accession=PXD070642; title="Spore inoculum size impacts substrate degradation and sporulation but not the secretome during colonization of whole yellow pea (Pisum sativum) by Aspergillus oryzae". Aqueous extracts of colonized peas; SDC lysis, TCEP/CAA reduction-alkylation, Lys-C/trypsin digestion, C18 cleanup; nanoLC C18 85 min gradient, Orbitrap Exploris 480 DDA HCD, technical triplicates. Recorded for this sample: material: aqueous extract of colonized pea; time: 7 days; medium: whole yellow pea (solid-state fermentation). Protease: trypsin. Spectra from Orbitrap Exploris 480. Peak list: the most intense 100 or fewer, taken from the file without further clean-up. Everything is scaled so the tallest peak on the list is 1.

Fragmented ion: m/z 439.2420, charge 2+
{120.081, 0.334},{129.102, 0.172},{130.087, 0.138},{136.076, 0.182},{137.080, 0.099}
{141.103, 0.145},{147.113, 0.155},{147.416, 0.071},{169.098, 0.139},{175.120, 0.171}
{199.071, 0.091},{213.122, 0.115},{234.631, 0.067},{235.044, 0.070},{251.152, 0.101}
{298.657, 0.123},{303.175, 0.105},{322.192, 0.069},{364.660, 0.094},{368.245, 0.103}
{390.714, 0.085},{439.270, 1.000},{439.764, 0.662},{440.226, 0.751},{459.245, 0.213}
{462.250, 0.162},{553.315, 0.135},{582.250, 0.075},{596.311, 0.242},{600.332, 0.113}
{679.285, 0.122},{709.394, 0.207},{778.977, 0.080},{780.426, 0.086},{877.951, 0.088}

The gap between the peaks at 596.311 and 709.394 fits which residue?
It works out to 113.083, which fits leucine or isoleucine (L/I) (residue mass 113.084).

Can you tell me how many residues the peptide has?
7 residues in total.

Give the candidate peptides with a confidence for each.
PALHFHR, very strong

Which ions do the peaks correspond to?
imm F at 120.081, y4 at 596.311, y3 at 459.245, y5 at 709.394, y1 at 175.120, a2 at 141.103, b2 at 169.098, y4(2+) at 298.657, int(LH) at 251.152, y6 at 780.426, y6(2+) at 390.714

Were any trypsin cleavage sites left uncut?
None present.

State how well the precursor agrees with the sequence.
-2.7 ppm, based on a calculated m/z of 439.2432.

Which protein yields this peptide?
DNA, SC113 (AO090113000062, Q2U5P2, Aspergillus oryzae), residues 67 to 73.

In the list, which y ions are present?
y1, y3, y4, y5 and y6.